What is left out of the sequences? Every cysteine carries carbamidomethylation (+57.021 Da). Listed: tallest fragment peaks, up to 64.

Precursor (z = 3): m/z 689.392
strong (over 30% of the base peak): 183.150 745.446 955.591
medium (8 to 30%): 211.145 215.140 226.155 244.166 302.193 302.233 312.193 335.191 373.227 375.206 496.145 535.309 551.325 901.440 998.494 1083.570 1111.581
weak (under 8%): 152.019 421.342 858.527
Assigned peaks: y3 (335.191), y5 (535.309), y7 (745.446), y7++ (373.227), y8 (858.527), y9 (955.591), b2 (215.140), b8 (901.440), b9 (998.494), b10 (1111.581), internal PL-CO (183.150), internal PL (211.145), internal PK (226.155), internal PIT (312.193)
Suggested sequence: LTMNTPKDPLPLPITVSTK
Match probability: 90%
Mods: none
Formula: C93H160N22O28S
Matched intensity: 78%
Observed mass: 2065.154 Da
Residues the ladder does not order: L1-T2, M3-D8, P13-I14, T15-V16, S17-K19

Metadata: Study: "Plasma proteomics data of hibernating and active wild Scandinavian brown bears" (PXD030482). The origin of the sample is Ursus arctos arctos. Sample conditions: material: blood plasma (EDTA); extract: 50K MWCO filter permeate. Protein cleavage by trypsin. The fragmentation method was HCD, and the measurements were made on Q Exactive HF.